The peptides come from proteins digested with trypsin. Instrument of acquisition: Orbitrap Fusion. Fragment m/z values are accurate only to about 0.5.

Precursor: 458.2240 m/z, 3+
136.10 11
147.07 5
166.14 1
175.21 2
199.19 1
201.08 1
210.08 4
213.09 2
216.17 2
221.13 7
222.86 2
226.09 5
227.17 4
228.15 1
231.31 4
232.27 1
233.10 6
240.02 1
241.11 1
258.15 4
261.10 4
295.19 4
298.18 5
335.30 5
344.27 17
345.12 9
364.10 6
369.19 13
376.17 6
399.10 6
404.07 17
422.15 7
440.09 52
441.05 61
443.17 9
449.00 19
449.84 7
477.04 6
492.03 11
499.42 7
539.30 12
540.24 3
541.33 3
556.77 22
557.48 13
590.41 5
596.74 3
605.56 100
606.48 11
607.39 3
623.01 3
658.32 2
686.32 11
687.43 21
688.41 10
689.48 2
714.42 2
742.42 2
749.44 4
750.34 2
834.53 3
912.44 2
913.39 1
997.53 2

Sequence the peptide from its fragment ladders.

Precursor m/z = 458.2240, charge = 3+, neutral mass = 1371.650 Da.

y series, C-terminal end first, starting from the mass of water plus a proton (19.018):
y1 147.07: +128.05 = K/Q
y ion 590.41: +443.34 = an open gap
y ion 687.43: +97.02 = P
y ion 834.53: +147.10 = F
y ion 997.53: +163.00 = Y
What remains between the final y ion and the whole peptide (MH+)? 375.13 = an open gap

b ladder from the N-terminus, baseline proton = 1.007:
b2 261.10: +260.09 = possibly E + M, or F + L/I, or L/I + M(+15.99), or P + Y (order not shown)
b3 376.17: +115.07 = D
b4 539.30: +163.13 = Y
b5 686.32: +147.02 = F
b7 912.44: +226.12 = possibly E + P, or L/I + L/I (order not shown)
Between the last b ion and the whole peptide (MH+ - H2O): 442.21 = an open gap

Joining the ladders at b 912.44 and y 590.41: 129.19 = E
Joining the ladders at b 912.44 and y 147.07: 314.15 = possibly K/Q + W (order not shown)

So far the sequence reads <260.09>DYFPE<314.15>(K/Q), with masses in place of the unread parts.

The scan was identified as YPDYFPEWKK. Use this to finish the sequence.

- YP: calculated 260.116, observed 260.09
- WK: calculated 314.174, observed 314.15
Calculated mass 1371.650 Da; observed 1371.650 Da.

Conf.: secure, 99%
What each peak is: 136.10: Imm-Y | 147.07: y1 | 231.31: y3^2 | 233.10: a2 | 261.10: b2 | 376.17: b3 | 404.07: y9^3 | 443.17: y3-H2O | 499.42: y7^2 | 539.30: b4 | 540.24: b4+i | 556.77: y8^2 | 590.41: y4 | 605.56: y9^2 | 686.32: b5 | 687.43: y5 | 688.41: y5+i | 834.53: y6 | 912.44: b7 | 913.39: b7+i | 997.53: y7